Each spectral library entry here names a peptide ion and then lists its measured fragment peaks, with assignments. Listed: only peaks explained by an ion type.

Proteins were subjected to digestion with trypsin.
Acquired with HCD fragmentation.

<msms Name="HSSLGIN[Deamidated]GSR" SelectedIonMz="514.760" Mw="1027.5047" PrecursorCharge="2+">
<mz_array>86.096 110.071 175.119 225.098 312.133 319.172 434.199 505.755 604.304 692.338 717.390 786.407 804.420 891.451</mz_array>
<intensity_array>19 66 16 47 7 49 24 100 16 10 7 11 54 59</intensity_array>
<ann>"immonium L/I" "immonium H" "y1" "b2" "b3" "y3" "y4" "parent-H2O++" "y6" "b7-H2O" "y7" "y8-H2O" "y8" "y9"</ann>
</msms>
Assignment confidence: 0.99